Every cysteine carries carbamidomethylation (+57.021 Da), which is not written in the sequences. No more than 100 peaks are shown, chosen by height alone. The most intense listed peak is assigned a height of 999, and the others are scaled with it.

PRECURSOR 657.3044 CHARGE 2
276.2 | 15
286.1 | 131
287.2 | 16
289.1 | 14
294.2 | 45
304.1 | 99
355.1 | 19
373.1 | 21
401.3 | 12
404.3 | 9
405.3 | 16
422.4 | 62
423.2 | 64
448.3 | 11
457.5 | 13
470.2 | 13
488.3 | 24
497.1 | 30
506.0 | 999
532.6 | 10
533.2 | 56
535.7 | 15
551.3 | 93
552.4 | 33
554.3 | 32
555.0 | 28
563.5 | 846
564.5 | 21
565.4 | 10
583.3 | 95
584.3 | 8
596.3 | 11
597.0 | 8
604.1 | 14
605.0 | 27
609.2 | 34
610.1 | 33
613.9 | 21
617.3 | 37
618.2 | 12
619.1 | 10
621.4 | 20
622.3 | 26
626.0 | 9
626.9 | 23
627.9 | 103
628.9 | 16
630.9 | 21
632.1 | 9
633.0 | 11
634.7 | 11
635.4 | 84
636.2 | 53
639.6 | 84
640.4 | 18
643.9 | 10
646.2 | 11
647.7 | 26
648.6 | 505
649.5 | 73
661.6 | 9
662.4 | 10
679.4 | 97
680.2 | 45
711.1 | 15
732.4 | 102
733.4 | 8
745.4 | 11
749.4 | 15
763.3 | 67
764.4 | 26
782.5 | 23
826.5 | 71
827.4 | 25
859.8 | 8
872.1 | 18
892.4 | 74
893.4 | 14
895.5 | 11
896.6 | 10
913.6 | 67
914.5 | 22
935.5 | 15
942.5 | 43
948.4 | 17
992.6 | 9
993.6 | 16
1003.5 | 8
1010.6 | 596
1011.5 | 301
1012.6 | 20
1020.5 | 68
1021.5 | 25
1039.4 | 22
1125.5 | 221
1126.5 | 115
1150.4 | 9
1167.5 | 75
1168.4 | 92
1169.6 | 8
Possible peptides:
1. STDPSFQEQFK (confident, 99%)
PTMs: none
Calculated monoisotopic mass: 1312.5935 Da
Share of listed intensity explained: 75%
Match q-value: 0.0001
Protein match: Ion-translocating oxidoreductase complex subunit G (rnfG, A0AAC9QY81)
Location: 144-154
Measured neutral mass: 1312.594 Da
Fragment matches: 294.2 [y(2) +FK] | 422.4 [y(3) +Q] | 551.3 [y(4) +E] | 679.4 [y(5) +Q] | 826.5 [y(6) +F] | 913.6 [y(7) +S] | 1010.6 [y(8) +P] | 506.0 [y(8)^2] | 1125.5 [y(9) +D] | 563.5 [y(9)^2] | 613.9 [y(10)^2 +T] | 304.1 [b(3) +STD] | 488.3 [b(5) +PS] | 635.4 [b(6) +F] | 763.3 [b(7) +Q] | 892.4 [b(8) +E] | 1020.5 [b(9) +Q] | 1167.5 [b(10) +F] | 286.1 [b(3)-H2O] | 617.3 [b(6)-H2O] | 373.1 [a(4)] | 648.6 [parent-H2O^2] | 552.4 [y(4)+i] | 618.2 [b(6)-H2O+i] | 680.2 [y(5)+i] | 764.4 [b(7)+i] | 827.4 [y(6)+i] | 893.4 [b(8)+i] | 914.5 [y(7)+i] | 1011.5 [y(8)+i] | 1021.5 [b(9)+i] | 1126.5 [y(9)+i]

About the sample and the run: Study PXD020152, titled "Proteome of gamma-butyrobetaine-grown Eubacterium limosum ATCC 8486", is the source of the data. The sample material stems from Eubacterium limosum. Sample details: strain: ATCC 8486; genome: CP019962.1; material: cells; treatment: gamma-butyrobetaine as growth substrate; dose: 50 mM; medium: defined anaerobic low salt medium. Protease used: trypsin. Acquired on Orbitrap Fusion. MS2 resolution: low (0.5 m/z tolerance).